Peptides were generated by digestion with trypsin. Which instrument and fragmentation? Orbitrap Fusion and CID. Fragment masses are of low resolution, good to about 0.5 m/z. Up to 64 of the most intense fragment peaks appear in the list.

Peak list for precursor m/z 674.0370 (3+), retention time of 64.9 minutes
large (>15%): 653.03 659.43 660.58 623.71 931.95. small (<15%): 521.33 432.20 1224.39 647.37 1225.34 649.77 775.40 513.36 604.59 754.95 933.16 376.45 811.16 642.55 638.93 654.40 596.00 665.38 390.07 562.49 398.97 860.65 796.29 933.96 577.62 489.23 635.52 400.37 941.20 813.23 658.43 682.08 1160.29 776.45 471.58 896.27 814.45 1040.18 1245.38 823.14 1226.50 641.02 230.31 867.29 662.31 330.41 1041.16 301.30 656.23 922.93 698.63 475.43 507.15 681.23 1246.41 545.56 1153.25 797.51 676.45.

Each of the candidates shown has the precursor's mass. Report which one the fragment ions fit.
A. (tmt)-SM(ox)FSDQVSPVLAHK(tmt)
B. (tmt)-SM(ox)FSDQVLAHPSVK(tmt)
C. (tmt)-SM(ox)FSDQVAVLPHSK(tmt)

B, which is (tmt)-SM(ox)FSDQVLAHPSVK(tmt). The matched b and y ions number 12 for A, 18 for B and 8 for C.

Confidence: 99%
Marked peaks: y(1) 376.45, y(2) 475.43, y(3) 562.49, y(10)-18(2+) 653.03, y(4) 659.43, y(4) iso1 660.58, b(13)(2+) 823.14, b(9) 1224.39, b(9) iso1 1225.34